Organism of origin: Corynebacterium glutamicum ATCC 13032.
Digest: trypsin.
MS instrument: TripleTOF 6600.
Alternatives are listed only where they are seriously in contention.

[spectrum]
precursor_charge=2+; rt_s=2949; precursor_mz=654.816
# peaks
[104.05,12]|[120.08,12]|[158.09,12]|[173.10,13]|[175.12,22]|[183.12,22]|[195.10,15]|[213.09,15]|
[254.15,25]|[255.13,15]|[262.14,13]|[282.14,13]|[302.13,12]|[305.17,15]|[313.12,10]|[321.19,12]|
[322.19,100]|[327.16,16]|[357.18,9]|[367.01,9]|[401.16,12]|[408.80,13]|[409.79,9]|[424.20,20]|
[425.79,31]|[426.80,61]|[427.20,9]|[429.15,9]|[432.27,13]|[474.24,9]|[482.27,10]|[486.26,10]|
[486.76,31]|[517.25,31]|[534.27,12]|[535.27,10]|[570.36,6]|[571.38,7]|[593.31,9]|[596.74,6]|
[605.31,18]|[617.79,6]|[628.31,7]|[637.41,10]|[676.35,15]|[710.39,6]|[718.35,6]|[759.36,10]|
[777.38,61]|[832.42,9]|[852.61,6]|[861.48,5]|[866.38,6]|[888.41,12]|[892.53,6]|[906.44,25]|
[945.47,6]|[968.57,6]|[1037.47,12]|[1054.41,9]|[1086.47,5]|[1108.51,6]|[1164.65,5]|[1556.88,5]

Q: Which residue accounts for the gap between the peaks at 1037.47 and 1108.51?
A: Difference 71.04, in line with alanine (A) (residue mass 71.04).

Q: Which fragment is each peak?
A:
- 104.05: immonium M
- 120.08: immonium F
- 158.09: y(1)-17
- 175.12: y(1)
- 254.15: b(3)-18
- 305.17: y(2)-17
- 322.19: y(2)
- 517.25: y(4)-17
- 534.27: y(4)
- 605.31: y(5)
- 676.35: y(6)
- 777.38: y(7)
- 888.41: y(8)-18
- 906.44: y(8)
- 1037.47: y(9)
- 1108.51: y(10)

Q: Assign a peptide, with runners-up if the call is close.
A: LSAMETAAPDFR (0.99)

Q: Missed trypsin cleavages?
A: There are none.